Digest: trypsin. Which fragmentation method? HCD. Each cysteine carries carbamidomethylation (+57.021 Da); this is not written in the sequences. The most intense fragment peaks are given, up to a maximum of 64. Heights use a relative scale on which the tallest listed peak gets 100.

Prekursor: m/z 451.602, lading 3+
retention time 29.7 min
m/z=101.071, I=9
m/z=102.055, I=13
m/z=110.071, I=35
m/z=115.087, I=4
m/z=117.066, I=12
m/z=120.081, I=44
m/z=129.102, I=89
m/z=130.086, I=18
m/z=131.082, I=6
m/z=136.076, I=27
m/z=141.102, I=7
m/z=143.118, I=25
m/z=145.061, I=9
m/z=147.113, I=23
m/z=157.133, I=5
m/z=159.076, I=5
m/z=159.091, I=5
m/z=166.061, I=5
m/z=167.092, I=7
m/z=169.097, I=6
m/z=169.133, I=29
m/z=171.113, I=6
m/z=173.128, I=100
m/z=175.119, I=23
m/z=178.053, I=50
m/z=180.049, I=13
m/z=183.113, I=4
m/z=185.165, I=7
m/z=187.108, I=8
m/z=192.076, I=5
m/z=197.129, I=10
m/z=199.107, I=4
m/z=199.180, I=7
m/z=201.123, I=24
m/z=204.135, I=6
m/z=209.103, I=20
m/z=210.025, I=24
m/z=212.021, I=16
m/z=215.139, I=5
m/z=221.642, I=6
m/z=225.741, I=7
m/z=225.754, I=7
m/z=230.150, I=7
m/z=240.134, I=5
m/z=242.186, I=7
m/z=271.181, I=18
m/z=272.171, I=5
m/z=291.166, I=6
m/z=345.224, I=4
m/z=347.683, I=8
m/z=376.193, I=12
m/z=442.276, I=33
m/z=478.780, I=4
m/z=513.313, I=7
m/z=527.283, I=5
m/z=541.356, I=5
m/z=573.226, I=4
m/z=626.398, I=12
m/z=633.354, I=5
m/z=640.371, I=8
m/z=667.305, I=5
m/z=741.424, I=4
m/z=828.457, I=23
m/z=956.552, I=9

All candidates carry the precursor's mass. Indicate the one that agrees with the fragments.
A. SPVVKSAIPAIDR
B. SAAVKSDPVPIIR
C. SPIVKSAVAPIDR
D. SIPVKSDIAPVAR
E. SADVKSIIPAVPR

D; SIPVKSDIAPVAR. Matched b and y ions: 1 for A, 2 for B, 5 for C, 11 for D and 5 for E.

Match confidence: very high
Peak annotations: y(1)+ 175.119; y(3)+ 345.224; y(4)+ 442.276; y(4)++ 221.642; y(5)+ 513.313; y(6)+ 626.398; y(7)+ 741.424; y(8)+ 828.457; y(9)+ 956.552; y(9)++ 478.780; b(2)+ 201.123; b(2)-H2O+ 183.113; a(2)+ 173.128; int(PVKSD) 527.283